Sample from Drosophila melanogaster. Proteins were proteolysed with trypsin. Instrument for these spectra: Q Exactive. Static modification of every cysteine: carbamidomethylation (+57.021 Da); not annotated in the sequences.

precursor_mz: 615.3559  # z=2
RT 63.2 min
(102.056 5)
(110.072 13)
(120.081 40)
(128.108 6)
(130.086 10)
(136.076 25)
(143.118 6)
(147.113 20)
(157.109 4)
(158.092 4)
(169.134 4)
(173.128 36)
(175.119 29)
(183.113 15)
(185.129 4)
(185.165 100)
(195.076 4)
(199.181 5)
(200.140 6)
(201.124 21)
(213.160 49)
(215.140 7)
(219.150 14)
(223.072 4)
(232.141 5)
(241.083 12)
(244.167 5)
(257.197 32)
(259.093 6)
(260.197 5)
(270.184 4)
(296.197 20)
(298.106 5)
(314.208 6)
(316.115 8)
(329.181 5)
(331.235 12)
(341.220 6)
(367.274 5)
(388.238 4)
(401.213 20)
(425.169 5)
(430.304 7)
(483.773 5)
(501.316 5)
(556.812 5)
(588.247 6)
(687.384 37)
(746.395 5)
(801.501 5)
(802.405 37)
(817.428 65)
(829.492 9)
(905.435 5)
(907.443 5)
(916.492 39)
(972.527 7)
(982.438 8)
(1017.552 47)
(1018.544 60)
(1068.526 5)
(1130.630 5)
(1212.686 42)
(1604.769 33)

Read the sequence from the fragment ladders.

The precursor is at m/z 615.3559, its charge is 2+, and its neutral mass is 1228.697 Da.

y ions in order from the C-terminus, measured from water plus a proton (19.018):
y1 147.113: +128.095 = K
y2 260.197: +113.084 = L/I
y3 331.235: +71.038 = A
y4 430.304: +99.069 = V
y ion 817.428: +387.124 = an unresolved gap
y ion 916.492: +99.064 = V
y ion 1017.552: +101.060 = T
y ion 1130.630: +113.078 = L/I
From the final y ion to the full peptide (MH+): 99.07 = V

b series, reading in from the N-terminus, initial value a proton (1.007):
b2 213.160: +212.153 = a gap (could be L/I + V, in either order)
b3 314.208: +101.048 = T

These singly charged ions give only part of the sequence: VLTV[387.124 Da]VALK. I and L are not distinguished.

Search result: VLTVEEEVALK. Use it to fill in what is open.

The gap of 387.124 is EEE, calculated 387.128.
The peptide's calculated mass is 1228.691 Da.

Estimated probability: 99%
Fragment matches: 185.165 a2; 817.428 y7; 213.160 b2; 1017.552 y9; 916.492 y8; 147.113 y1; 296.197 b3-H2O; 331.235 y3; 130.086 y1-NH3; 430.304 y4; 314.208 b3; 1130.630 y10; 260.197 y2; 102.056 imm(E); 556.812 y10-H2O++